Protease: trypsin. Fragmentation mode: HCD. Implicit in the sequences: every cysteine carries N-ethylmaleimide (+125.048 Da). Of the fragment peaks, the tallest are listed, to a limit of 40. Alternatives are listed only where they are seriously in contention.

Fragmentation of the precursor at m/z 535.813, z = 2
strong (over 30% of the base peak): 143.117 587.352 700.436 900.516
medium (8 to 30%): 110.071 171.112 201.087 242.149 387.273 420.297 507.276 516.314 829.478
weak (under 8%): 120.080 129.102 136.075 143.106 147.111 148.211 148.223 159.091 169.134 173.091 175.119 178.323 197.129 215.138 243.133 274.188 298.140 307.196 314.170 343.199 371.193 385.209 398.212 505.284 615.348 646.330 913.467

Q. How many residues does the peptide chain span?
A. It has 10 residues.

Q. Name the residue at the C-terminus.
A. Arginine, symbol R.

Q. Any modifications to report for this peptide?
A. No, none to report.

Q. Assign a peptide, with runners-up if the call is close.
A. {"AVAELAEIVR": 0.99}

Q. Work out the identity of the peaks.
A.
ion	m/z
y_1	175.119
y_2	274.188
y_3	387.273
y_4	516.314
y_5	587.352
y_6	700.436
y_7	829.478
y_8	900.516
b_2	171.112
b_3	242.149
b_4	371.193
a_2	143.117
a_4	343.199
int. AE-CO	173.091
int. AE	201.087
int. EL-CO	215.138
int. EL	243.133
int. AEL	314.170
int. AELA	385.209

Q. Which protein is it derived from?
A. BY PROTMAP: gi|472587108|gb|EMS24607.1| T-complex protein 1 subunit theta [Rhodosporidium toruloides NP11] gi|647394706|emb|CDR35939.1| RHTO0S01e10594g1_1 [Rhodosporidium toruloides] (FGENESH: predicted gene_2.419, A0A0K3C6U1, Rhodotorula toruloides), residues 33 to 42; number of other genes with the same peptide: 3.

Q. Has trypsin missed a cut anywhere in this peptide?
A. None were missed.

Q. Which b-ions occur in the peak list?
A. b2, b3 and b4.

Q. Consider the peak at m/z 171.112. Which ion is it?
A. m/z 171.112, ion b_2, the first 2 residues (AV), charge 1+.